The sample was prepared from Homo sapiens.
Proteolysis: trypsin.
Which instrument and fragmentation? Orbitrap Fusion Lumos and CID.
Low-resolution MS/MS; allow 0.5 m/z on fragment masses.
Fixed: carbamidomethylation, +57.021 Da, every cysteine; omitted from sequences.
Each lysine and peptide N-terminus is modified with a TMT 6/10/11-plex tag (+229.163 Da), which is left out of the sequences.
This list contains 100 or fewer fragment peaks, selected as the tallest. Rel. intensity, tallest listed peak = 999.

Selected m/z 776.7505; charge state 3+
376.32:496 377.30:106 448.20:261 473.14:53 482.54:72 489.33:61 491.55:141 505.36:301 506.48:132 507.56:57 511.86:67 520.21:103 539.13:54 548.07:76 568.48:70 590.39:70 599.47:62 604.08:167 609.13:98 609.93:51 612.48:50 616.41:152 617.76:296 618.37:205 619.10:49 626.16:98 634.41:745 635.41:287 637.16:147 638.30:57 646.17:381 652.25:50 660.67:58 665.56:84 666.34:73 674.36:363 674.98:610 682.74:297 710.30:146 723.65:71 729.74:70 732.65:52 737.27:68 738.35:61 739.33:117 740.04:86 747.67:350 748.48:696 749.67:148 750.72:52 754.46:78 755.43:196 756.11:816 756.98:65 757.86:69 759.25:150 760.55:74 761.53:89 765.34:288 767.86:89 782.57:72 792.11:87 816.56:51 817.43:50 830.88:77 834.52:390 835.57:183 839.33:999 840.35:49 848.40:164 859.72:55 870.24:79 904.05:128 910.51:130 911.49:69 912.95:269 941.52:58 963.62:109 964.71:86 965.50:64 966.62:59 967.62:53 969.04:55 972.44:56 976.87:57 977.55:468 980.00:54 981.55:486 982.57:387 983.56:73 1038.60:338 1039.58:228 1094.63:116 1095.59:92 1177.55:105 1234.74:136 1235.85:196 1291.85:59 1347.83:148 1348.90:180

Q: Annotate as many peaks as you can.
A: 376.32 [y1], 505.36 [y2], 634.41 [y3], 834.52 [y5], 1094.63 [y7], 646.17 [y9++], 710.30 [y11++], 448.20 [b2], 910.51 [b7], 1038.60 [b9], 568.48 [b10++], 1234.74 [b11], 617.76 [b11++], 616.41 [y3-H2O], 816.56 [y5-H2O], 491.55 [y6++ or b8++], 665.56 [b12-H2O++ or y10-H2O++], 674.36 [b12++ or y10++], 747.67 [y4 or b13++], 963.62 [b8-H2O or y6-H2O], 981.55 [y6 or b8], 1347.83 [y10 or b12], 377.30 [y1 M+1], 506.48 [y2 M+1], 635.41 [y3 M+1], 835.57 [y5 M+1], 911.49 [b7 M+1], 1039.58 [b9 M+1], 1095.59 [y7 M+1]

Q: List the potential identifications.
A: MSPPPGNAGPVIM[Oxidation]SIEEK (confident)

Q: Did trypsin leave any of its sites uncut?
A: There are none.

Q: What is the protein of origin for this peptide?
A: Polyadenylate-binding protein 2 (PABPN1, Q86U42), residues 149 to 166; number of other genes with the same peptide: 1.

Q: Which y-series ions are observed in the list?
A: y1, y2, y3, y5, y7, y9 and y11.

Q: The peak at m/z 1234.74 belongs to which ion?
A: That's b11 at m/z 1234.74, in other words the first 11 residues (MSPPPGNAGPV), charge 1+.